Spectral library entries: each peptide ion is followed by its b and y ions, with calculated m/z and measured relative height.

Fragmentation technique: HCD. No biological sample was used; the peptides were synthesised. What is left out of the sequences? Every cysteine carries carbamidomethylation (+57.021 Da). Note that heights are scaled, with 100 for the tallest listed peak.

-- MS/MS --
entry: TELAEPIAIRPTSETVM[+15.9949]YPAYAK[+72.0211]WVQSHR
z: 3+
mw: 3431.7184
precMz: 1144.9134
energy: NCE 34
m/z,Abundance,label
1414.723,100,y11
231.098,67,b2
344.182,39,b3
812.416,30,y6
175.119,26,y1
1012.532,24,y7
1083.569,22,y8
626.337,21,y5
527.268,19,y4
415.219,19,b4
707.865,17,y11(2+)
1246.633,17,y9
1445.240,14,y24(2+)
754.398,14,b7
1317.670,10,y10

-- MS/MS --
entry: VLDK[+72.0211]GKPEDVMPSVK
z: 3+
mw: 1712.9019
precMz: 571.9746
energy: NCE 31
m/z,Abundance,label
751.382,100,y13(2+)
430.266,74,y4
147.113,66,y1
1001.497,58,y9
807.924,53,y14(2+)
693.869,40,y12(2+)
213.160,39,b2
501.252,34,y9(2+)
561.307,19,y5
593.810,16,y11(2+)
660.375,12,y6
527.774,11,b9(2+)
565.300,10,y10(2+)
246.181,10,y2
904.444,10,y8
333.213,9,y3
577.309,8,b10(2+)
1153.610,6,b10
775.402,5,y7
281.157,5,y5(2+)
528.303,4,b4
784.405,3,b14(2+)
713.419,3,b6
405.740,1,b7(2+)
1054.542,1,b9

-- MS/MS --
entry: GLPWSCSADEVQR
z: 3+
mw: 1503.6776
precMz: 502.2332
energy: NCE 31
m/z,Abundance,label
175.119,100,y1
646.315,99,y5
531.289,44,y4
402.246,41,y3
303.178,35,y2
171.113,32,b2
667.793,32,y11(2+)
1051.447,28,y9
717.353,25,y6
804.385,16,y7
266.148,16,y4(2+)
268.166,7,b3
964.415,7,y8
541.277,6,b5
454.245,6,b4
701.308,4,b6
859.377,3,b8
1237.527,3,y10
482.711,2,y8(2+)
974.404,2,b9
1103.446,1,b10
201.627,1,y3(2+)
788.340,1,b7

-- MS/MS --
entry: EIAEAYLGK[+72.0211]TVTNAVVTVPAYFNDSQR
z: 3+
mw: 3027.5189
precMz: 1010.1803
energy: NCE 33
m/z,Abundance,label
1097.501,100,y9
175.119,14,y1
1297.617,10,y11
390.210,10,y3
677.314,9,b6
1396.686,9,y12
929.411,8,y7
243.134,8,b2
766.348,7,y6
549.254,6,y9(2+)
1196.569,6,y10
790.398,6,b7
514.251,6,b5
314.171,5,b3
767.393,5,b14(2+)
1091.561,3,y19(2+)
443.214,3,b4
1000.448,3,y8
1495.754,3,y13
1533.780,3,b14
619.279,2,y5
310.143,2,y5(2+)

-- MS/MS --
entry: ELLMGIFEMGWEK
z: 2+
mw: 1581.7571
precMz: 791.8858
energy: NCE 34
m/z,Abundance,label
243.134,100,b2
1096.513,60,y9
926.408,49,y7
519.256,45,y4
147.113,34,y1
650.297,32,y5
1227.554,32,y10
462.235,22,y3
779.339,18,y6
356.218,16,b3

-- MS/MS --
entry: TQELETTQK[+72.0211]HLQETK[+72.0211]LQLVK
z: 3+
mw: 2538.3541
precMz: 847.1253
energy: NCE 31
m/z,Abundance,label
230.114,100,b2
359.156,54,b3
1155.631,30,y18(2+)
1034.568,30,y16(2+)
147.113,23,y1
970.047,21,y15(2+)
1091.110,19,y17(2+)
246.181,18,y2
472.240,15,b4
1271.757,12,y10
804.970,11,y12(2+)
919.523,11,y14(2+)
487.324,11,y4
359.265,10,y3
1147.597,9,b18(2+)
1158.673,8,y9
704.912,8,y11(2+)
1408.816,6,y11
901.572,5,y7
1030.614,5,y8
1736.990,4,y13
800.524,3,y6
600.408,3,y5
755.381,2,b12(2+)
931.437,2,b8
1608.932,2,y12
868.999,1,y13(2+)
1219.661,1,y19(2+)
1509.754,1,b12
566.280,1,b9(2+)

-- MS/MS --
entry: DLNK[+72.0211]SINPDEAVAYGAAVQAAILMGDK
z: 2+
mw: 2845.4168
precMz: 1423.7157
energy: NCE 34
m/z,Abundance,label
543.277,100,b4
563.286,81,y5
450.202,63,y4
1244.667,61,y13
1478.767,52,y15
319.161,46,y3
946.503,43,y9
747.407,42,y7
818.444,42,y8
676.370,41,y6
1407.730,39,y14
343.161,37,b3
1045.571,32,y10
1116.608,30,y11
630.309,24,b5
1989.995,21,y20
229.118,19,b2
1577.836,18,y16
1187.645,15,y12
147.113,13,y1
1648.873,11,y17
262.140,11,y2
743.393,10,b6
857.436,10,b7
1269.596,4,b11
1777.915,3,y18
954.489,3,b8

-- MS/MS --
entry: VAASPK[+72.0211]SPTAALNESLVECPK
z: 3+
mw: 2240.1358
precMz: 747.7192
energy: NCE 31
m/z,Abundance,label
748.883,100,b15(2+)
147.113,63,y1
171.113,47,b2
242.150,34,b3
244.166,33,y2
456.245,31,b9(2+)
329.182,17,b4
1053.557,15,b11
527.282,15,b11(2+)
745.391,12,y6
911.483,10,b9
426.235,10,b5
1166.642,9,b12
632.307,7,y5
583.824,6,b12(2+)
665.837,6,y12(2+)
626.351,4,b6
832.423,3,y7
982.520,3,b10
594.800,3,y10(2+)
999.496,3,b19(2+)
764.887,2,y14(2+)
1259.630,2,y11

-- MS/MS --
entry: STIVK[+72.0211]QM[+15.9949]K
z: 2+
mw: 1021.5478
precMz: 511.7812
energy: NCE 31
m/z,Abundance,label
721.391,100,y5
622.323,89,y4
189.087,59,b2
834.475,46,y6
302.171,24,b3
417.741,21,y6(2+)
294.148,20,y2
422.207,17,y3
147.113,12,y1
361.199,12,y5(2+)
401.239,5,b4
468.265,3,y7(2+)
311.665,2,y4(2+)
601.356,2,b5
935.523,1,y7
729.414,1,b6
365.211,1,b6(2+)

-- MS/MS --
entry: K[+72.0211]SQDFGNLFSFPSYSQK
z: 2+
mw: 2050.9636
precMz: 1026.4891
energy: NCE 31
m/z,Abundance,label
709.352,100,y6
943.452,45,y8
1374.669,29,y12
531.241,28,b4
147.113,28,y1
416.214,28,b3
962.458,27,b8
1521.737,19,y13
362.203,17,y3
525.267,16,y4
1090.520,13,y9
288.155,13,b2
761.372,13,y13(2+)
1203.604,4,y10
659.327,2,y11(2+)

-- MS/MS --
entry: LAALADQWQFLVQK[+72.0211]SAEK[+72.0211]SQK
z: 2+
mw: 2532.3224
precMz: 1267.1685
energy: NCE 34
m/z,Abundance,label
1257.663,100,b11
147.113,91,y1
256.166,59,b3
849.431,45,y7
185.128,42,b2
562.320,35,y4
1356.731,33,b12
1177.606,31,y9
369.250,30,b4
1049.547,30,y8
1389.758,25,y11
762.399,23,y6
362.203,18,y3

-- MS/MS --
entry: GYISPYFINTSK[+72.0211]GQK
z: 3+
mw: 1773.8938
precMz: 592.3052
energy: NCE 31
m/z,Abundance,label
834.432,100,y7
221.092,67,b2
720.389,52,y6
332.193,40,y3
619.341,40,y5
1094.584,37,y9
947.516,37,y8
147.113,20,y1
334.176,19,b3
532.309,17,y4
421.208,17,b4
677.854,16,y11(2+)
681.324,13,b6
828.393,11,b7
1257.647,8,y10
275.171,7,y2
518.261,5,b5
941.477,4,b8
1354.700,4,y11
360.698,3,y6(2+)
629.327,3,y10(2+)
547.796,2,y9(2+)
417.719,2,y7(2+)
777.912,1,y13(2+)
1055.520,1,b9
859.443,1,y14(2+)